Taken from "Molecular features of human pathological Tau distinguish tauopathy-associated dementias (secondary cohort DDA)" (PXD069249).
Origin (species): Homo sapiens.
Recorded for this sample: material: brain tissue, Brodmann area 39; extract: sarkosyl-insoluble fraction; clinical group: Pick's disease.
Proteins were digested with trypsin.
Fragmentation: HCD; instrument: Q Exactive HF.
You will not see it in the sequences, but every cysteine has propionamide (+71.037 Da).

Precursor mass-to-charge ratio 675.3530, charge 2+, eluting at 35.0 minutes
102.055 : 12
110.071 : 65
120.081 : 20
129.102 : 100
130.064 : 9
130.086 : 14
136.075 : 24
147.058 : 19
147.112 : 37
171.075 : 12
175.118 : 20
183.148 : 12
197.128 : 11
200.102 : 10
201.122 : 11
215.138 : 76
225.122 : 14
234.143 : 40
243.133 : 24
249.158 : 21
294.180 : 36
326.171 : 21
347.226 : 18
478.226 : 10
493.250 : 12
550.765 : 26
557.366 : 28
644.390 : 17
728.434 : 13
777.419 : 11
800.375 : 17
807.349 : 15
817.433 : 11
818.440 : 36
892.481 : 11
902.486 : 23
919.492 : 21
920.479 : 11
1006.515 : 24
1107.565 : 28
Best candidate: ELTSTCSPIISK
Reliability: 99%
Also possible: none found
Mods: only the fixed ones
Calculated mass: 1348.6908 Da
Share of listed intensity explained: 56%
Protein: Heat shock 70 kDa protein 4 (HSPA4, P34932)
Protein positions: 774-785
Measured neutral mass: 1348.691 Da
Fragment assignments: 102.055 -> a(1), 129.102 -> y(1)-H2O, 130.086 -> y(1)-NH3, 147.112 -> y(1), 201.122 -> int. IS, 215.138 -> a(2), 225.122 -> b(2)-H2O, 234.143 -> y(2), 243.133 -> b(2), 326.171 -> b(3)-H2O, 347.226 -> y(3), 557.366 -> y(5), 644.390 -> y(6), 818.440 -> y(7), 919.492 -> y(8), 1006.515 -> y(9), 1107.565 -> y(10)